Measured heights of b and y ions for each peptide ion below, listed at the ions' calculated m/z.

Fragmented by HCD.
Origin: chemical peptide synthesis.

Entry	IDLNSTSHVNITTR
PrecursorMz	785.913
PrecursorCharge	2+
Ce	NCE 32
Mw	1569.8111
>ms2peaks
1342.707 = 8 <y12> | 1229.623 = 48 <y11> | 1194.611 = 10 <b11> | 1115.580 = 90 <y10> | 1081.527 = 10 <b10> | 1028.548 = 60 <y9> |
967.484 = 12 <b9> | 927.501 = 100 <y8> | 868.416 = 7 <b8> | 840.469 = 71 <y7> | 729.371 = 45 <y13 2+> | 703.410 = 71 <y6> |
671.857 = 81 <y12 2+> | 615.315 = 49 <y11 2+> | 604.341 = 71 <y5> | 558.294 = 42 <y10 2+> | 543.277 = 9 <b5> | 514.778 = 12 <y9 2+> |
490.298 = 19 <y4> | 464.254 = 13 <y8 2+> | 420.738 = 12 <y7 2+> | 377.214 = 43 <y3> | 342.202 = 14 <b3> | 276.167 = 14 <y2> |
229.118 = 60 <b2> | 175.119 = 29 <y1>

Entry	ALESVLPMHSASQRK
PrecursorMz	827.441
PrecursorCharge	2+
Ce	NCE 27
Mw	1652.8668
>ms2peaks
1154.610 = 27 <y10> | 1041.526 = 100 <y9> | 978.508 = 4 <b9> | 813.433 = 11 <y7> | 754.388 = 5 <b14 2+> | 735.380 = 15 <y13 2+> |
676.374 = 5 <y6> | 670.859 = 14 <y12 2+> | 613.356 = 7 <b6> | 589.342 = 3 <y5> | 577.809 = 15 <y10 2+> | 521.267 = 19 <y9 2+> |
500.271 = 26 <b5> | 185.128 = 6 <b2>

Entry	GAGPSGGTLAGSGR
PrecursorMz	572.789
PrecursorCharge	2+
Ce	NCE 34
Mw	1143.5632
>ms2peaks
1016.512 = 13 <y12> | 959.490 = 15 <y11> | 862.438 = 73 <y10> | 775.406 = 91 <y9> | 718.384 = 53 <y8> | 661.363 = 30 <y7> |
560.315 = 37 <y6> | 508.760 = 64 <y12 2+> | 480.249 = 100 <y11 2+> | 447.231 = 59 <y5> | 427.194 = 5 <b6> | 376.194 = 42 <y4> |
370.172 = 5 <b5> | 283.140 = 8 <b4> | 232.140 = 8 <y2> | 186.087 = 9 <b3> | 175.119 = 23 <y1> | 129.066 = 14 <b2>

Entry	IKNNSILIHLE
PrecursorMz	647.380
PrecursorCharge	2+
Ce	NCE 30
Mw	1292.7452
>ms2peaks
1052.573 = 89 <y9> | 1033.615 = 11 <b9> | 938.531 = 19 <y8> | 896.556 = 33 <b8> | 824.488 = 17 <y7> | 783.472 = 28 <b7> |
737.456 = 12 <y6> | 670.388 = 13 <b6> | 624.372 = 29 <y5> | 590.838 = 63 <y10 2+> | 573.853 = 13 <b10 2+> | 557.304 = 7 <b5> |
517.311 = 49 <b9 2+> | 511.287 = 26 <y4> | 470.272 = 4 <b4> | 398.203 = 100 <y3> | 356.229 = 16 <b3> | 261.145 = 26 <y2> |
242.186 = 33 <b2> | 148.060 = 8 <y1>

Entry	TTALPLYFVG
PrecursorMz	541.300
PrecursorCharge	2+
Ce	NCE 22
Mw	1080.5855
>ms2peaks
907.492 = 100 <b8> | 879.497 = 10 <y8> | 760.424 = 61 <b7> | 695.376 = 22 <y6> | 597.361 = 10 <b6> | 322.176 = 16 <y3> |
274.140 = 14 <b3> | 203.103 = 14 <b2> | 175.108 = 37 <y2>

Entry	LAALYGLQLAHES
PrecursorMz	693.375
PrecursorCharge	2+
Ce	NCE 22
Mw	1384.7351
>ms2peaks
1272.658 = 3 <y12> | 1201.621 = 16 <y11> | 1151.657 = 2 <b11> | 1130.584 = 14 <y10> | 1017.500 = 78 <y9> | 1014.598 = 7 <b10> |
943.561 = 7 <b9> | 854.437 = 85 <y8> | 830.477 = 11 <b8> | 797.415 = 13 <y7> | 702.419 = 10 <b7> | 684.331 = 27 <y6> |
640.854 = 9 <b12 2+> | 636.833 = 3 <y12 2+> | 601.314 = 19 <y11 2+> | 589.334 = 12 <b6> | 576.332 = 2 <b11 2+> | 565.796 = 9 <y10 2+> |
556.273 = 25 <y5> | 532.313 = 35 <b5> | 509.254 = 10 <y9 2+> | 443.188 = 23 <y4> | 372.151 = 37 <y3> | 369.250 = 53 <b4> |
256.166 = 100 <b3> | 235.092 = 3 <y2> | 185.128 = 49 <b2> | 106.050 = 1 <y1>